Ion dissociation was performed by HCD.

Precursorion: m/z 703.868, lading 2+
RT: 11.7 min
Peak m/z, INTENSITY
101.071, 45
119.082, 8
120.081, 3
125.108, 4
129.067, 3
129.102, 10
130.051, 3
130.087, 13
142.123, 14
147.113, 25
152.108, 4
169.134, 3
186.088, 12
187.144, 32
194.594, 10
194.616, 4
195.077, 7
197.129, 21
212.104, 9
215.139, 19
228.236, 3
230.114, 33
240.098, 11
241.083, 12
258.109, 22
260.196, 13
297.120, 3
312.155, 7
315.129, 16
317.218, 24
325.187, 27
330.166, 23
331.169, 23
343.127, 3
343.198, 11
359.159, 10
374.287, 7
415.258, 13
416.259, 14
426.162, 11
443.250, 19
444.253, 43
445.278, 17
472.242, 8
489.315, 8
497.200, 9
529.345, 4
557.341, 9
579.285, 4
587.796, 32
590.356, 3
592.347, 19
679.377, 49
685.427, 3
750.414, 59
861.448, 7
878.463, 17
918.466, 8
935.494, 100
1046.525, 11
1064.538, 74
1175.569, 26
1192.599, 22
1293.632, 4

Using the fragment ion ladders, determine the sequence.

A precursor at m/z 703.868 with charge 2+ means a neutral mass of 1405.721 Da.

Series: y; read from: C-terminus; start: water plus a proton (19.018):
y1 147.113: +128.095 = K
y2 260.196: +113.083 = L/I
y3 317.218: +57.022 = G
y4 445.278: +128.060 = Q
y5 592.347: +147.069 = F
y6 679.377: +87.030 = S
y7 750.414: +71.037 = A
y9 935.494: +185.080 = a gap (could be A + N, or G + Q, in either order)
y10 1064.538: +129.044 = E
y11 1192.599: +128.061 = Q
y12 1293.632: +101.033 = T
MH+ minus the last y ion: 113.10 = L/I

Stepping through the b ions from the N-terminus, beginning from a proton (1.007):
b2 215.139: +214.132 = a gap (could be L/I + T, in either order)
b3 343.198: +128.059 = Q
b4 472.242: +129.044 = E

Sequence with mass gaps: LTQE<gap 185.080>ASFQGLK. Mass does not tell L from I, so L stands for either.

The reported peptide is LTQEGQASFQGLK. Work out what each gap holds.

The gap of 185.080 is GQ, calculated 185.080.
Whole peptide: calculated 1405.720 Da, measured 1405.721.

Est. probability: 0.99
Ions assigned: 101.07 (Imm-Q), 120.08 (Imm-F), 129.10 (y1-H2O), 130.09 (y1-NH3), 147.11 (y1), 186.09 (GQ internal), 187.14 (a2), 197.13 (b2-H2O), 212.10 (TQ-H2O internal), 215.14 (b2), 230.11 (TQ internal), 240.10 (QE-H2O internal), 258.11 (QE internal), 260.20 (y2), 297.12 (QEG-H2O internal), 315.13 (QEG internal), 317.22 (y3), 325.19 (b3-H2O), 343.20 (b3), 359.16 (TQE internal), 445.28 (y4), 472.24 (b4), 587.80 (y11-H2O²⁺), 592.35 (y5), 679.38 (y6), 750.41 (y7), 861.45 (y8-NH3), 918.47 (y9-NH3), 935.49 (y9), 1046.53 (y10-H2O), 1064.54 (y10), 1175.57 (y11-NH3), 1192.60 (y11), 1293.63 (y12)